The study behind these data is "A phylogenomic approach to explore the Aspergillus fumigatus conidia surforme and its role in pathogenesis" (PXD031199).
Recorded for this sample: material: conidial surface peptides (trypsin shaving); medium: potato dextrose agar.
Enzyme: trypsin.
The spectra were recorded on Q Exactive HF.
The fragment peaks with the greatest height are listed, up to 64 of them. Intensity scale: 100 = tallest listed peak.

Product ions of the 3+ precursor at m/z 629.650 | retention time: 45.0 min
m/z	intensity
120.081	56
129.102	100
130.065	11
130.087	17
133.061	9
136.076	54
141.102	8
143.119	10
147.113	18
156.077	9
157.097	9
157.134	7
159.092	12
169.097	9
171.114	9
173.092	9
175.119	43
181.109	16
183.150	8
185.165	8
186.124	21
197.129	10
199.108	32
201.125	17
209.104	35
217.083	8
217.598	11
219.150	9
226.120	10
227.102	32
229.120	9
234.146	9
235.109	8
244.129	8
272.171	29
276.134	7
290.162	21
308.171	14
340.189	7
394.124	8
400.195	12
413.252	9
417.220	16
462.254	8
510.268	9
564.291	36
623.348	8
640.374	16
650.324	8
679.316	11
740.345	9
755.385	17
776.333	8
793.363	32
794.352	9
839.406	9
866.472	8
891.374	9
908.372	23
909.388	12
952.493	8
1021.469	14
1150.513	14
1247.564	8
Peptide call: VGKQNLPELDNDFNQR
Certainty: very high, 99%
Modified residues: none
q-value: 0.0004
Measured neutral mass: 1885.928 Da
Residues whose order the peaks leave open: V1-G2, K3-Q4, N5-L6, L9-D10, N14-Q15
Peak assignments: 175.119 is y1+ | 417.220 is y3+ | 564.291 is y4+ | 679.316 is y5+ | 793.363 is y6+ | 1021.469 is y8+ | 1150.513 is y9+ | 1247.564 is y10+ | 157.097 is b2+ | 413.252 is b4+ | 640.374 is b6+ | 866.472 is b8+ | 400.195 is y3-NH3+ | 776.333 is y6-NH3+ | 510.268 is b5-NH3+ | 623.348 is b6-NH3+ | 129.102 is a2+ | 186.124 is int(GK) | 199.108 is int(PE-CO) | 201.125 is int(LD-CO) | 227.102 is int(PE) | 229.120 is int(LD) | 340.189 is int(LPE) | 120.081 is imm F
Looks chimeric with: HAVIVYDDLSK [z=2] - 147.113 is y1+ | 209.104 is b2+ | 234.146 is y2+ | 308.171 is b3+ | 462.254 is y4+ | 740.345 is y6+ | 952.493 is y8+